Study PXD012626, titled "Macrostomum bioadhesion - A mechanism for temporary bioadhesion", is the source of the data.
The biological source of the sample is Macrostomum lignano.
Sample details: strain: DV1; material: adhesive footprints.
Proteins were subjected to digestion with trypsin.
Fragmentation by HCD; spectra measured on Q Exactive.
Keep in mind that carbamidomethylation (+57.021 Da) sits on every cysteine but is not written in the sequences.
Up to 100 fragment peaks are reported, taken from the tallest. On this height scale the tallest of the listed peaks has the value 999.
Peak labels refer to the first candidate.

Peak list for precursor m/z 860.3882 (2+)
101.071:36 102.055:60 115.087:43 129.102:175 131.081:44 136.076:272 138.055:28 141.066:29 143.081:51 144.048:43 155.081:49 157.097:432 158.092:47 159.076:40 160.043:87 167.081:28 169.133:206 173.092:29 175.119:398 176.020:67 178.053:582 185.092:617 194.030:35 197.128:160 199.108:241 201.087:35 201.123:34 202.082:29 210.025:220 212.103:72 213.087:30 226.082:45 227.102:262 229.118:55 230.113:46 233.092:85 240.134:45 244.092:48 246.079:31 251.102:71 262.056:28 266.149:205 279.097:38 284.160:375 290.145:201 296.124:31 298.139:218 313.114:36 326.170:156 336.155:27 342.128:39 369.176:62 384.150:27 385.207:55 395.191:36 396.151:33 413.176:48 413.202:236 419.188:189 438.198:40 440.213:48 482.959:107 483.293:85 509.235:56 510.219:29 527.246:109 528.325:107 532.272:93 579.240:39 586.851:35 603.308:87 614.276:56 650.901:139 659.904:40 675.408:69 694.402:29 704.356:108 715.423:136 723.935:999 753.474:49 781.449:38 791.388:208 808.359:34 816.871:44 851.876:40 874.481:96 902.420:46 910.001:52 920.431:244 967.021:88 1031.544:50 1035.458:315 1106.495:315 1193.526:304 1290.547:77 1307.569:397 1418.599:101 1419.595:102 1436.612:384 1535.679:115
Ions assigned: 102.055 is imm E, 131.081 is int. SA-CO, 141.066 is int. SA-H2O, 155.081 is int. TA-H2O, 157.097 is a2, 158.092 is y1-NH3, 159.076 is int. SA, 167.081 is b2-H2O, 169.133 is int. PV-CO, 173.092 is int. TA, 175.119 is y1, 185.092 is b2, 197.128 is int. PV, 201.123 is int. VE-CO, 202.082 is int. NS, 226.082 is int. EN-H2O, 229.118 is int. VE, 244.092 is int. EN, 266.149 is b3-H2O, 284.160 is b3, 290.145 is y2, 326.170 is int. PVE, 385.207 is a4, 395.191 is b4-H2O, 413.202 is b4, 419.188 is y3, 440.213 is int. PVEN, 509.235 is b5-H2O, 510.219 is b5-NH3, 527.246 is b5, 532.272 is y4, 603.308 is y5, 614.276 is b6, 704.356 is y6, 791.388 is y7, 808.359 is y15-NH3++, 816.871 is y15++, 851.876 is precursor-NH3++, 902.420 is y8-H2O, 920.431 is y8, 1035.458 is y9, 1106.495 is y10, 1193.526 is y11, 1290.547 is y12-NH3, 1307.569 is y12, 1418.599 is y13-H2O, 1419.595 is y13-NH3, 1436.612 is y13, 1535.679 is y14
Candidates, best first:
- SPVENSADESTAIEDR: almost certain
Backbone bonds with an ion: 15 of 15
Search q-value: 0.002
Specificity: one end was not made by the enzyme